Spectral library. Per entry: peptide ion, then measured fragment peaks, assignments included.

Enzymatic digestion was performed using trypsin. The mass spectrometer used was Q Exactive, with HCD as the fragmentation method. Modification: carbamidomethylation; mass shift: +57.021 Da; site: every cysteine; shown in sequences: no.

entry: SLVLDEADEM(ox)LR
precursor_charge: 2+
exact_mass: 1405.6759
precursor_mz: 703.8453
MZ: [120.081, 127.087, 129.103, 136.076, 143.118, 147.113, 169.061, 173.129, 175.119, 185.165, 186.088, 200.139, 201.124, 213.160, 215.139, 217.082, 226.155, 229.118, 254.150, 255.171, 288.202, 300.192, 328.187, 507.770, 561.623, 564.281, 591.331, 595.321, 606.266, 615.305, 679.306, 683.841, 686.349, 693.863, 694.368, 708.351, 710.347, 734.431, 741.352, 750.345, 793.403, 809.415, 815.391, 833.404, 841.927, 879.387, 892.454, 922.500, 929.417, 930.415, 940.963, 949.964, 977.524, 994.415, 1006.498, 1013.530, 1035.582, 1043.503, 1061.516, 1090.595, 1091.598, 1107.499, 1206.570, 1221.644]
intensity: [11.9, 32.5, 11.3, 11.2, 7.2, 9.5, 5.2, 55.6, 21.5, 45.6, 12.1, 5.3, 100.0, 25.5, 5.6, 6.9, 20.3, 7.1, 12.3, 8.9, 5.3, 58.1, 13.7, 7.0, 5.5, 9.1, 10.3, 10.3, 7.9, 5.5, 14.9, 5.8, 10.3, 9.7, 22.2, 6.4, 20.6, 5.9, 5.4, 22.0, 6.4, 19.0, 9.0, 10.3, 40.4, 23.1, 12.0, 19.5, 8.7, 21.9, 5.9, 29.2, 7.2, 58.0, 5.5, 8.5, 8.6, 18.6, 5.9, 6.2, 6.6, 49.1, 11.9, 8.2]
annotation: [null, null, null, null, null, null, null, "a2+", "y1+", "internal LV-CO", null, null, "b2+", "internal LV", null, null, null, "internal LD", null, null, "y2+", "b3+", "internal VLD", null, null, "y4+", null, null, null, "y5-CH4SO+", "y5+", null, "y6-CH4SO+", null, null, null, null, null, null, "y6+", null, null, "y7-CH4SO+", null, null, "y7+", null, null, null, "y8-CH4SO+", null, null, null, "y8+", null, null, null, "y9-CH4SO+", null, null, null, "y9+", "y10+", null]
Posterior probability: 99%

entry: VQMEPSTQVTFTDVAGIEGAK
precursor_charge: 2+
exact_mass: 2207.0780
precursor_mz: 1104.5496
MZ: [175.119, 201.123, 211.107, 213.160, 228.134, 229.117, 261.090, 275.171, 342.203, 345.214, 359.175, 386.206, 389.148, 404.214, 413.240, 414.194, 417.145, 460.222, 471.191, 485.271, 488.218, 498.330, 512.310, 513.263, 526.324, 574.320, 598.341, 625.393, 645.359, 740.431, 744.430, 757.453, 773.347, 831.459, 851.938, 852.439, 859.454, 860.942, 901.408, 925.469, 960.499, 982.469, 1000.478, 1069.512, 1086.528, 1095.542, 1096.026, 1106.501, 1107.567, 1208.616, 1307.686, 1311.683, 1312.700, 1418.715, 1433.796, 1435.754, 1450.855, 1451.856, 1536.786, 1623.819, 1702.861, 1720.879, 1849.921, 1980.979]
intensity: [8.6, 6.1, 13.2, 6.1, 98.9, 8.6, 17.6, 11.7, 25.1, 5.5, 36.7, 5.6, 10.2, 19.6, 84.3, 11.4, 6.0, 11.2, 6.6, 6.0, 38.2, 7.7, 10.1, 17.7, 51.1, 18.4, 5.4, 24.8, 19.5, 29.9, 16.9, 6.3, 7.7, 6.5, 6.0, 7.4, 14.1, 63.6, 6.1, 5.7, 24.6, 5.5, 10.9, 7.5, 6.1, 5.7, 6.7, 5.4, 27.1, 66.4, 34.2, 6.3, 6.8, 6.5, 8.7, 19.1, 84.7, 96.8, 13.6, 9.0, 6.2, 100.0, 7.2, 11.6]
annotation: [null, "y2-NH3+", "b2-NH3+", null, "b2+", null, "internal ME", "y3+", null, null, "b3+", "y4-H2O+", "internal QME", "y4+", null, null, null, "a4+", "b4-NH3+", null, "b4+", null, null, "internal PSTQV", null, "y6+", null, null, "y7+", null, "y8+", null, "b7+", null, "y17-H2O++", "y17-H2O++ isotope", "y9+", "y17++", "b8+", "y18++", "y10+", "b9-H2O+", "b9+", null, null, "p-H2O++", "p-NH3++", null, "y11+", "y12+", "y13+", null, null, "y14-NH3+", null, "y14+", null, null, "y15+", "y16+", "y17-H2O+", "y17+", "y18+", null]
Posterior probability: 99%